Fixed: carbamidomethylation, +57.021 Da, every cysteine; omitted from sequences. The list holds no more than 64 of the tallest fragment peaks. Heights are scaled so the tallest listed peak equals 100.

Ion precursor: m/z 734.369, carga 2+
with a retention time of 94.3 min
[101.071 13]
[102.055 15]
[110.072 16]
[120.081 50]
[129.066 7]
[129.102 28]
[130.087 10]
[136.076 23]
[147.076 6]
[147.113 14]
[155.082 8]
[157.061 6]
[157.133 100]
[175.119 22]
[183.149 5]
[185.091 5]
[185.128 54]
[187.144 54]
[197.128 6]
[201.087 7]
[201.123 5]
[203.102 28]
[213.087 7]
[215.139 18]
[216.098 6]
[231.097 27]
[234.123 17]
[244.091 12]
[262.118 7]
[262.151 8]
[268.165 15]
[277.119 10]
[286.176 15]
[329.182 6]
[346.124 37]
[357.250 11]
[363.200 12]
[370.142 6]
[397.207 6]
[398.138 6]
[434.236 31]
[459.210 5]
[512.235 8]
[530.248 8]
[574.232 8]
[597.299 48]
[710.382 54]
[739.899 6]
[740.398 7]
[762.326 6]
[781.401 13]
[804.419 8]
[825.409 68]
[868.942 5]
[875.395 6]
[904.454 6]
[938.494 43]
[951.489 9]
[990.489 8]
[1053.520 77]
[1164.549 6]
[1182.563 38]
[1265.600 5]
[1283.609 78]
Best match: AITEDLDLYATSR, confident, 99%
Formula: C63H102N16O24 | Share of listed intensity explained: 73% | Bonds covered: 11 of 12 | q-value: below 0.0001 | From protein: Calcium uptake protein 3, mitochondrial (Micu3, Q9CTY5) | Organism: Mus musculus | Residues the ladder does not order: A1-I2
Ions assigned:
175.119 → y1
262.151 → y2
363.200 → y3
434.236 → y4
597.299 → y5
710.382 → y6
825.409 → y7
938.494 → y8
1053.520 → y9
1182.563 → y10
1283.609 → y11
185.128 → b2
286.176 → b3
530.248 → b5
1164.549 → y10-H2O
1265.600 → y11-H2O
268.165 → b3-H2O
397.207 → b4-H2O
512.235 → b5-H2O
157.133 → a2
187.144 → internal IT-CO
197.128 → internal IT-H2O
203.102 → internal TE-CO
213.087 → internal TE-H2O
215.139 → internal IT
231.097 → internal TE
346.124 → internal TED
459.210 → internal ITED
102.055 → imm. E
136.076 → imm. Y

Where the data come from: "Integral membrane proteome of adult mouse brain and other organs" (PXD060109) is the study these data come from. Source species: Mus musculus. The sample: genotype: wild type; material: forebrain; extract: integral membrane fraction (carbonate-extracted); time: adult. Digestion: trypsin.